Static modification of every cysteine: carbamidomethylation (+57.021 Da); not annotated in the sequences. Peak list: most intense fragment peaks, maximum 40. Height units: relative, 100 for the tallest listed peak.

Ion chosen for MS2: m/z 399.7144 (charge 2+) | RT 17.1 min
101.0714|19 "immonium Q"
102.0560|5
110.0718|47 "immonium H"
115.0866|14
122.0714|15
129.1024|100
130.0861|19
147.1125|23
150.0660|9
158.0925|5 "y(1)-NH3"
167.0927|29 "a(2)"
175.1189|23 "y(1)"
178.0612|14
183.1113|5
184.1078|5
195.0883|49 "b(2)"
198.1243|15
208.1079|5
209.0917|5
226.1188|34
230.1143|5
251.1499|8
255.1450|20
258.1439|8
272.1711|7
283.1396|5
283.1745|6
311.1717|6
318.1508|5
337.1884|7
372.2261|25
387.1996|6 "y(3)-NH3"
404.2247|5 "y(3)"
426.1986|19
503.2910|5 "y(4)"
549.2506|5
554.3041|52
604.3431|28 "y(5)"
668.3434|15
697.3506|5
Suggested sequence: GHTVTQR
Confidence: 0.95
Other possibilities: n/a
Molecular formula: C32H55N13O11
Calculated monoisotopic mass: 797.4144 Da
Explained intensity: 32%
Taxon: Mus musculus

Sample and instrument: Sample: Mus musculus. Sample conditions: strain: C57BL/6J; material: hippocampus; time: 7 days after status epilepticus induction. Proteolysis was carried out with trypsin. The mass spectrometer was Q Exactive.